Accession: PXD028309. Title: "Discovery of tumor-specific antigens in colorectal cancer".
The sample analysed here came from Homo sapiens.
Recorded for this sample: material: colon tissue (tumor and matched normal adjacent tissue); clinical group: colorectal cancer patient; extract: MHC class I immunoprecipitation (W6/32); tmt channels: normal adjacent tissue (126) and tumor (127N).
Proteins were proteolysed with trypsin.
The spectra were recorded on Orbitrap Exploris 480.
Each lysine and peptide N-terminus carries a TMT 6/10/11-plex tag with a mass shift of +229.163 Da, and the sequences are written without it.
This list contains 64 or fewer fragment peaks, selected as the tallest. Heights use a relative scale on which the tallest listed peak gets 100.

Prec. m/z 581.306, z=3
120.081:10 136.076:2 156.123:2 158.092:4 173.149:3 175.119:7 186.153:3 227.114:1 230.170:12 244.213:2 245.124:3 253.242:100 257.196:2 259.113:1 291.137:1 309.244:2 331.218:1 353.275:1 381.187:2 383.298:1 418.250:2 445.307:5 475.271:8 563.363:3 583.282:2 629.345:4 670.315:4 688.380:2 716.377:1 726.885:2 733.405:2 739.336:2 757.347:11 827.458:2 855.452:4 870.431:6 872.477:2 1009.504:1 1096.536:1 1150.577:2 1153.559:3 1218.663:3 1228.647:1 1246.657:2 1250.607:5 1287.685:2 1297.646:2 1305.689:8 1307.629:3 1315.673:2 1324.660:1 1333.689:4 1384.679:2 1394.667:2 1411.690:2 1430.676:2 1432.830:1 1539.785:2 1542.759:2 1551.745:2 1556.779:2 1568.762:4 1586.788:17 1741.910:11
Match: TSGPGSRISSSSFSR, firm
Protein match: Keratin, type II cytoskeletal 8 (KRT8, P05787)
Stretches of unproven order: P4-G5, F13-S14
Fragment assignments:
120.081 10 Imm-F
136.076 2 none
156.123 2 none
158.092 4 y1-17
173.149 3 none
175.119 7 y1
186.153 3 none
227.114 1 none
230.170 12 tag ion
244.213 2 none
245.124 3 y2-17
253.242 100 none
257.196 2 none
259.113 1 none
291.137 1 none
309.244 2 none
331.218 1 b1
353.275 1 none
381.187 2 none
383.298 1 none
418.250 2 b2
445.307 5 none
475.271 8 b3
563.363 3 none
583.282 2 y5
629.345 4 b5
670.315 4 y6
688.380 2 a6
716.377 1 b6
726.885 2 none
733.405 2 none
739.336 2 y7-18
757.347 11 y7
827.458 2 none
855.452 4 b7-17
870.431 6 y8
872.477 2 b7
1009.504 1 y9-17
1096.536 1 y10-17
1150.577 2 none
1153.559 3 y11-17
1218.663 3 a11
1228.647 1 b11-18
1246.657 2 b11
1250.607 5 y12-17
1287.685 2 none
1297.646 2 none
1305.689 8 a12
1307.629 3 y13-17
1315.673 2 b12-18
1324.660 1 y13
1333.689 4 b12
1384.679 2 none
1394.667 2 y14-17
1411.690 2 y14
1430.676 2 none
1432.830 1 none
1539.785 2 none
1542.759 2 none
1551.745 2 none
1556.779 2 none
1568.762 4 none
1586.788 17 none
1741.910 11 precursor